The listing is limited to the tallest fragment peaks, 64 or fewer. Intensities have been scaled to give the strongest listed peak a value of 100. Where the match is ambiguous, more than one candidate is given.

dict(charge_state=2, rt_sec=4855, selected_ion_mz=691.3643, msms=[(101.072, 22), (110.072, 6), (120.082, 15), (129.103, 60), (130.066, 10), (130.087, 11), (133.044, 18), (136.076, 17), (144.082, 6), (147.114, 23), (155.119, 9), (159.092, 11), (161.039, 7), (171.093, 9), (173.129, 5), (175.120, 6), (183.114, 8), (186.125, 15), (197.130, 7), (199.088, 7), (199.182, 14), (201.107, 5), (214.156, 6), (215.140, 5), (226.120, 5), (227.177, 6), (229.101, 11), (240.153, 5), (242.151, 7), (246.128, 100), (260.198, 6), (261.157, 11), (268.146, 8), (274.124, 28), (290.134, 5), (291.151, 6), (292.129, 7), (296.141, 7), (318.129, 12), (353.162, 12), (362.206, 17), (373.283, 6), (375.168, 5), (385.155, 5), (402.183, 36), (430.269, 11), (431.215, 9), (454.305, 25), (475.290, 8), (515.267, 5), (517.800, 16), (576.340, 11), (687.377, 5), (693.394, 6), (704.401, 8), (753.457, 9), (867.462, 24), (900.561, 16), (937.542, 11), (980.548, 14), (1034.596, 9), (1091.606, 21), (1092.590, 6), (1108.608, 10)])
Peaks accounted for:
147.11 → y1 +K
261.16 → y2 +N
362.21 → y3 +T
475.29 → y4 +L
576.34 → y5 +T
704.40 → y6 +Q
867.46 → y7 +Y
980.55 → y8 +I
1108.61 → y9 +Q
274.12 → b2 +C[+57.0215]L
402.18 → b3 +Q
515.27 → b4 +I
129.10 → y1-H2O
130.09 → y1-NH3
687.38 → y6-NH3
385.16 → b3-NH3
133.04 → a1
246.13 → a2
197.13 → int. TL-H2O
214.16 → int. LQ-CO
215.14 → int. TL
242.15 → int. LQ
292.13 → int. YQ
101.07 → immonium Q
136.08 → immonium Y
Likeliest peptide: C[+57.0215]LQIYQTLTNK (very high, 99%)
PTMs: carbamidomethylation on C1 | Chemical formula: C60H100N16O19S | Calculated monoisotopic mass: 1380.7071 Da | Share of listed intensity explained: 56% | Bonds covered: 9 of 10 | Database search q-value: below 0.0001 | Species: Candida albicans | Neutral mass: 1380.714 Da | Order not shown by the fragments: C1-L2

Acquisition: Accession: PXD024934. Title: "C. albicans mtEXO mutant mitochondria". Sample from Candida albicans. Sample details: material: isolated mitochondria; extract: FASP trypsin digest. Digested with trypsin. Which instrument and fragmentation? LTQ Orbitrap Elite and HCD.